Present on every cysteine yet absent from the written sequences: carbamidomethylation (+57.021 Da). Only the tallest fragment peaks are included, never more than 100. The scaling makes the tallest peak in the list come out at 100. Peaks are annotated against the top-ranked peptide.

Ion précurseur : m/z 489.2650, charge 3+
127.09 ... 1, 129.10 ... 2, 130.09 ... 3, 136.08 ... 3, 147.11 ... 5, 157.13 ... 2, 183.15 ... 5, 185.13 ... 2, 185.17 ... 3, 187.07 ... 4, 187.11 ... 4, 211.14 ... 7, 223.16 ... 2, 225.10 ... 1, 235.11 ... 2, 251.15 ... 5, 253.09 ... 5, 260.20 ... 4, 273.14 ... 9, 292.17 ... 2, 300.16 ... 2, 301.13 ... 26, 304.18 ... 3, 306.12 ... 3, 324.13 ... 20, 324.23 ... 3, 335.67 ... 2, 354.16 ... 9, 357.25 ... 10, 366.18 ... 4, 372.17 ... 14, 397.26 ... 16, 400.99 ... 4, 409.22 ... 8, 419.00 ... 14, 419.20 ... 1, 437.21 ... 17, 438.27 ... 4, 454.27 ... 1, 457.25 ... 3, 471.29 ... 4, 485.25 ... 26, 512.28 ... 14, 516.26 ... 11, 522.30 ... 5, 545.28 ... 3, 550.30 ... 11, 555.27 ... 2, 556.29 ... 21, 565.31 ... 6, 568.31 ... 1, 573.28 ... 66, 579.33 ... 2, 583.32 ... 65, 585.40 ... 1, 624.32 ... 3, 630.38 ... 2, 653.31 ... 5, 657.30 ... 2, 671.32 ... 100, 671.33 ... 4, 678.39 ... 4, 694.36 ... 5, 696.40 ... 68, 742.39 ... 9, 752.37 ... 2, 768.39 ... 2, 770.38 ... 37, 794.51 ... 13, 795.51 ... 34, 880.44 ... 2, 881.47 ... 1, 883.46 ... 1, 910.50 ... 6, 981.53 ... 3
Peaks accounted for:
* 129.10 = y1-H2O
* 130.09 = y1-NH3
* 136.08 = Y immonium
* 147.11 = y1
* 157.13 = int. AL-CO
* 185.13 = int. AL
* 187.07 = int. AD
* 223.16 = int. HL-CO
* 225.10 = int. DH-CO
* 235.11 = int. YA
* 251.15 = int. HL
* 253.09 = int. DH
* 260.20 = y2
* 273.14 = a2
* 292.17 = y5²⁺
* 300.16 = int. LAD
* 301.13 = b2
* 324.13 = int. ADH
* 354.16 = b3-H2O
* 366.18 = int. DHL
* 372.17 = b3
* 397.26 = y3
* 437.21 = int. LADH
* 457.25 = a4
* 485.25 = b4
* 512.28 = y4
* 556.29 = b5
* 565.31 = y5-H2O
* 583.32 = y5
* 653.31 = b6-H2O
* 671.32 = b6
* 678.39 = y6-H2O
* 696.40 = y6
* 742.39 = a7
* 752.37 = b7-H2O
* 770.38 = b7
* 883.46 = b8
* 910.50 = y8
* 981.53 = y9
Proposed peptide: HYALADVLADHLK
Confidence: 99%
PTMs: none | Theoretical neutral mass: 1464.7725 Da | Mass error: +0.4 ppm | Bond coverage: 11 of 12 | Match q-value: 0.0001 | Precursor neutral mass: 1464.773 Da | Order not shown by the fragments: H1-Y2

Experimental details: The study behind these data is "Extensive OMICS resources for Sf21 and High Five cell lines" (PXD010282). Organisms in this study: Spodoptera frugiperda and Trichoplusia ni. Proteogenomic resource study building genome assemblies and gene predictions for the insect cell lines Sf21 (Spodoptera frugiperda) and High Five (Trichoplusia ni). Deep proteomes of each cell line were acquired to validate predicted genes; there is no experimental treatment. Sample conditions: strain: High Five; material: cells; extract: tryptic peptides, high pH reversed-phase prefractionated; method: MaxQuant Andromeda peak list, HCD FTMS. Proteins were cut into peptides with trypsin. Fragment peaks have been charge-reduced to 1+ wherever their charge could be determined.